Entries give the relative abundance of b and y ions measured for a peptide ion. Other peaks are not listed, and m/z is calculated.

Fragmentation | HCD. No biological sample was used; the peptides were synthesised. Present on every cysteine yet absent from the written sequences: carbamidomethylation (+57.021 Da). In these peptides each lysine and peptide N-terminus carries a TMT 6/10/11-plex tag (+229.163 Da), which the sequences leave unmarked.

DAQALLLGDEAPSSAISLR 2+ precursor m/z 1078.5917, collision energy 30
175.119	320	y1
288.203	60	y2
345.197	619	b1
375.235	190	y3
416.234	360	b2
488.319	70	y4
544.293	709	b3
559.356	60	y5
615.330	819	b4
646.388	50	y6
728.414	999	b5
733.420	20	y7
830.473	360	y8
841.498	799	b6
901.510	290	y9
954.582	470	b7
1011.604	80	b8
1030.553	490	y10
1126.631	250	b9
1145.580	90	y11
1202.601	480	y12
1255.673	120	b10
1315.685	290	y13
1326.710	140	b11
1428.769	200	y14
1541.853	80	y15
1612.891	60	y16
1740.949	10	y17
1811.986	20	y18

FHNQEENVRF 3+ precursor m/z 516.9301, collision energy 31
166.086	200	y1
257.652	340	b2++
314.674	659	b3++
322.187	150	y2
377.239	460	b1
378.703	440	b4++
421.256	70	y3
443.224	240	b5++
514.298	999	b2
535.299	380	y4
564.767	90	b7++
614.301	60	b8++
628.340	470	b3
664.341	879	y5
793.384	959	y6
921.442	370	y7
1035.485	160	y8

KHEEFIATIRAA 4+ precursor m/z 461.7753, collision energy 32
266.166	20	y5++
285.181	50	b3+++
294.218	20	b1++
317.193	40	y3
328.196	240	b4+++
362.747	160	b2++
377.218	110	b5+++
427.268	170	b3++
430.277	150	y4
491.790	999	b4++
531.325	390	y5
565.324	879	b5++
587.428	10	b1
602.362	619	y6
621.866	100	b6++
657.385	30	b7++
715.446	60	y7
862.515	20	y8

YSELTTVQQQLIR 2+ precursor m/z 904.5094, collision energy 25
175.119	699	y1
288.203	100	y2
393.234	949	b1
401.287	100	y3
480.266	300	b2
529.346	50	y4
609.308	899	b3
657.404	150	y5
722.392	699	b4
785.463	500	y6
823.440	500	b5
884.531	300	y7
924.488	400	b6
985.579	450	y8
1023.556	649	b7
1086.627	649	y9
1151.615	300	b8
1199.711	699	y10
1279.673	200	b9
1328.753	350	y11
1407.732	150	b10
1415.785	999	y12
1520.816	150	b11
1633.900	300	b12

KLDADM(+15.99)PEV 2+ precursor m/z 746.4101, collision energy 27
247.129	20	y2
344.182	559	y3
443.792	30	b4++
491.217	180	y4
501.305	999	b5++
574.823	699	b6++
587.428	50	b1
623.349	80	b7++
677.281	50	y6
687.871	899	b8++
700.512	30	b2
815.539	130	b3
886.576	30	b4
1001.603	220	b5
1148.639	230	b6

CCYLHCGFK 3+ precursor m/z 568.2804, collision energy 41
376.276	340	y1
390.201	210	b1
439.231	40	y5++
482.223	40	b5++
523.344	160	y2
550.232	859	b2
580.366	529	y3
713.295	999	b3
740.396	609	y4
826.379	569	b4
877.455	130	y5
963.438	40	b5
990.539	30	y6

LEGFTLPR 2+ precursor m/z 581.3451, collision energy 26
175.119	230	y1
272.172	240	y2
343.254	320	b1
385.256	80	y3
472.297	410	b2
486.303	50	y4
529.318	60	b3
676.387	120	b4
690.393	460	y6
777.434	400	b5
819.436	430	y7
890.518	999	b6
987.571	130	b7

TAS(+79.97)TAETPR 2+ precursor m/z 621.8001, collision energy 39
175.119	999	y1
272.172	569	y2
331.218	330	b1
373.219	669	y3
402.255	270	b2
502.262	170	y4
674.347	190	y6
870.381	130	b6

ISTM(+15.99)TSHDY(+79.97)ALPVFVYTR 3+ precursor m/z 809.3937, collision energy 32
175.119	110	y1
276.167	40	y2
343.254	90	b1
430.286	20	b2
439.230	90	y3
441.248	20	y7++
502.258	60	b7++
531.334	30	b3
538.298	80	y4
559.771	220	b8++
678.369	40	b4
681.286	380	b9++
716.805	559	b10++
773.347	320	b11++
779.417	50	b5
780.866	170	y12++
784.435	60	y6
824.382	40	y13++
866.449	90	b6
871.407	50	b13++
881.488	999	y7
994.572	140	y8
1065.609	120	y9
1308.639	70	y10
1423.666	120	y11

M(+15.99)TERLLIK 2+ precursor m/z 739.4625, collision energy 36
376.276	999	y1
436.318	470	y5++
489.360	400	y2
500.839	649	y6++
551.363	270	y7++
602.444	220	y3
607.296	40	b3
715.528	280	y4
763.397	50	b4
871.629	160	y5
989.565	50	b6
1000.672	130	y6
1101.719	150	y7
1102.649	130	b7